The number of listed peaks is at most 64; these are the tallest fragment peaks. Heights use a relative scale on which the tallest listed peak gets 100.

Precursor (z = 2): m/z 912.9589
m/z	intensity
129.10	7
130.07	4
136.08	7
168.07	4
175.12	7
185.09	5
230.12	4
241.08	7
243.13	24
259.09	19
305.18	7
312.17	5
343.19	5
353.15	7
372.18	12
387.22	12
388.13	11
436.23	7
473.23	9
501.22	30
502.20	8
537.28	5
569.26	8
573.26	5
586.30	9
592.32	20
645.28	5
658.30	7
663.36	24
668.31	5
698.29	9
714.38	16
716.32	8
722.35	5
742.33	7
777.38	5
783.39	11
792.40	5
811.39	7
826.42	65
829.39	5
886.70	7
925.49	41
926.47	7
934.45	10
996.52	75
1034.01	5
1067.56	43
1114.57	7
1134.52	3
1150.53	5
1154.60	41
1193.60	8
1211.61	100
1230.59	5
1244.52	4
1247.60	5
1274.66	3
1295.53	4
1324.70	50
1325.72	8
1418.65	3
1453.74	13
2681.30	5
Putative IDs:
1. IEEELGSAAVYAGVNFR (confidence 99%)
Modifications: none
Precursor error: -1.2 ppm
Bonds covered: 13 of 16
Neutral mass: 1823.903 Da
Labelled peaks: y1 at 175.12; y3 at 436.23; y5 at 592.32; y6 at 663.36; y7 at 826.42; y8 at 925.49; y9 at 996.52; y10 at 1067.56; y11 at 1154.60; y12 at 1211.61; y13 at 1324.70; y14 at 1453.74; b2 at 243.13; b3 at 372.18; b4 at 501.22; b8 at 829.39; y12-H2O at 1193.60; y15-NH3++ at 783.39; b8-H2O at 811.39; EE internal at 259.09; EEE internal at 388.13; Y immonium at 136.08

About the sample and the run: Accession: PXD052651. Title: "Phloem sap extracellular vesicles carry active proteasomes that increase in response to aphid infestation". Sampled organism(s): Cucumis melo var. momordica. The protease used was trypsin. Run on TripleTOF 5600.